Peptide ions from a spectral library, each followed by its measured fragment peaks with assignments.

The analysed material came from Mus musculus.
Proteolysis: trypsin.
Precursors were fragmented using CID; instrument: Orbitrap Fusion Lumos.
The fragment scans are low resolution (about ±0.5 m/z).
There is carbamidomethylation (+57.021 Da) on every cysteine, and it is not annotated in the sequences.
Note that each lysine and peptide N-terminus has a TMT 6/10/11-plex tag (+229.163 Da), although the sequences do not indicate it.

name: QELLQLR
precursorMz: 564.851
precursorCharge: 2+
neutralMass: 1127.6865
# mass, RA (%), label
174.98, 15, y1
230.12, 15, 
271.07, 9, y2-NH3
358.29, 22, b1
376.38, 12, 
416.20, 13, y3
487.35, 65, b2
499.50, 15, 
527.71, 8, 
529.17, 17, y4
530.12, 17, 
532.64, 12, 
536.06, 9, 
541.16, 14, 
542.78, 16, 
543.72, 58, 
544.75, 15, 
546.99, 11, 
548.26, 25, 
549.16, 15, 
550.01, 25, 
552.98, 37, 
553.79, 13, 
555.68, 61, precursor-H2O^2
556.42, 44, 
558.83, 13, 
600.29, 61, b3
605.87, 59, 
642.34, 58, y5
713.38, 53, b4
714.43, 9, b4 M+1
771.29, 34, y6
841.58, 100, b5
899.47, 21, 
954.59, 44, b6
970.46, 45, 
971.45, 50, 
972.45, 24, 
973.40, 21, 
974.50, 36, 
Estimated confidence: highly likely

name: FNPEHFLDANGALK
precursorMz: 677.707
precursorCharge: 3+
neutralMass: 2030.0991
# mass, RA (%), label
376.28, 49, y1
394.79, 13, 
427.68, 73, b5^2
487.41, 9, 
489.30, 55, y2
501.20, 58, b6^2
516.67, 9, 
557.75, 43, b7^2
560.33, 13, y3
605.91, 30, 
615.28, 100, b8^2
617.33, 53, y4
622.40, 32, 
650.84, 64, b9^2
656.40, 15, 
657.81, 10, y10^2
659.12, 11, 
659.83, 16, 
666.03, 23, 
668.57, 12, 
671.69, 17, precursor-H2O^3
693.90, 9, 
696.32, 10, 
707.77, 64, b10^2
717.31, 22, b4
727.67, 18, 
731.42, 34, y5
736.33, 40, b11^2
763.11, 25, 
771.85, 80, b12^2
788.28, 24, 
802.34, 24, y6
803.63, 9, 
821.32, 19, 
828.50, 35, b13^2
854.35, 16, b5
900.11, 13, 
917.45, 23, y7
1030.48, 11, y8
1243.60, 13, 
Estimated confidence: almost certain

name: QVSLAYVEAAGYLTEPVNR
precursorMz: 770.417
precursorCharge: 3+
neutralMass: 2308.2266
# mass, RA (%), label
262.11, 6, 
446.37, 6, b6^2
485.20, 74, y4
486.15, 22, y4 M+1
495.65, 6, 
505.24, 5, 
560.49, 12, y10^2
596.06, 36, y11^2 or b9^2
614.32, 36, y5
615.30, 11, y5 M+1
631.28, 21, b10^2
631.94, 11, 
653.48, 15, 
660.03, 59, b11^2
715.26, 23, y6
716.18, 15, 
728.11, 7, 
735.82, 24, 
741.65, 65, b12^2
743.12, 5, 
748.93, 7, 
752.96, 10, 
754.62, 6, 
759.26, 6, 
759.97, 6, 
761.68, 8, 
798.24, 50, b13^2
828.24, 8, y7
829.42, 7, 
839.86, 35, 
848.79, 59, b14^2
891.37, 5, b6
904.30, 100, 
913.10, 8, b15^2
979.56, 11, 
991.29, 6, y8
1034.19, 5, 
1048.41, 7, y9
1049.36, 9, 
1279.57, 11, 
Estimated confidence: almost certain